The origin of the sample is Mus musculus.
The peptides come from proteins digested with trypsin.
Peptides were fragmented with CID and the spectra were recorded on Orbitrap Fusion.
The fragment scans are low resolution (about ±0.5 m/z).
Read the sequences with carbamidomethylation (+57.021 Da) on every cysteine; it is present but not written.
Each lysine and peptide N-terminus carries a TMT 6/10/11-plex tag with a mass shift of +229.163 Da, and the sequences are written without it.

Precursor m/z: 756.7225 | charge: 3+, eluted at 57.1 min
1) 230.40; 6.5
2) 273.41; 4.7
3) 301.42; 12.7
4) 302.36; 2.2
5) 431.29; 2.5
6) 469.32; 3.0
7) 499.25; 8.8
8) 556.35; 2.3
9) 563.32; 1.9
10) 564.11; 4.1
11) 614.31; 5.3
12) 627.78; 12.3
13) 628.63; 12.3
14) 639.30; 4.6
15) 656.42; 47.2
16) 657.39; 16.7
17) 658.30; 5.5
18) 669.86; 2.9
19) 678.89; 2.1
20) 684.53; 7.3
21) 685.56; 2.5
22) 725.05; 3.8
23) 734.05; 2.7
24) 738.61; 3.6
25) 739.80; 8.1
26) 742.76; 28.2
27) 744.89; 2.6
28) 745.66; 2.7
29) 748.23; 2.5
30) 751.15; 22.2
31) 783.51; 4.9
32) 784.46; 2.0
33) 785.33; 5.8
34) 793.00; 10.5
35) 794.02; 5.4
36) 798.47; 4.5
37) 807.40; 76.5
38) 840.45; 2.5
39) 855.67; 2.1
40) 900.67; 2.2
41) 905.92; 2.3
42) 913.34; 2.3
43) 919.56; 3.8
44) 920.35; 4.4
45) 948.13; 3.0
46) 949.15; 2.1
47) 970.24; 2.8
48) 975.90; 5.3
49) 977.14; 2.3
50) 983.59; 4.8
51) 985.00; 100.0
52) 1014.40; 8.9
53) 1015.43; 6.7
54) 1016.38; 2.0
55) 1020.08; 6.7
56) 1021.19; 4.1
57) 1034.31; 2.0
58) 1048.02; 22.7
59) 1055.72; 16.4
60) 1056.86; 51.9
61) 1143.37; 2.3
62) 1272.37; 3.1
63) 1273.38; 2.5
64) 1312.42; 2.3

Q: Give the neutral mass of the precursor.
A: First m/z − 1.00728, then × 3: 2267.146 Da.

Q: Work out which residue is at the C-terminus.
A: Residue: arginine (R).

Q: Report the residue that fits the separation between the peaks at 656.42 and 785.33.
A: It works out to 128.91, which fits glutamate (E) (residue mass 129.04).

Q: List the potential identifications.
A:
- APASQVGREETQEPQGAQR, near certain

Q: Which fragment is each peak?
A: a1 at 273.41, b1 at 301.42, y4 at 431.29, b3 at 469.32, b4 at 556.35, b10++ or y11-H2O++ at 627.78, y6 at 656.42, y6 M+1 at 657.39, b5 at 684.53, b5 M+1 at 685.56, b12++ at 742.76, precursor-H2O+++ at 751.15, b6 at 783.51, b6 M+1 at 784.46, y7 at 785.33, y14++ at 793.00, b13++ at 807.40, b7 at 840.45, b14++ at 855.67, y16++ at 900.67, b15++ at 919.56, b16++ at 948.13, b17++ at 983.59, y9 at 1014.40, y9 M+1 at 1015.43, b18++ at 1048.02

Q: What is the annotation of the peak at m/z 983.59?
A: The ion at m/z 983.59 is b17++, corresponding to the first 17 residues (APASQVGREETQEPQGA), charge 2+.

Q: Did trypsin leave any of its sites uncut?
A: 1 in total, after R8.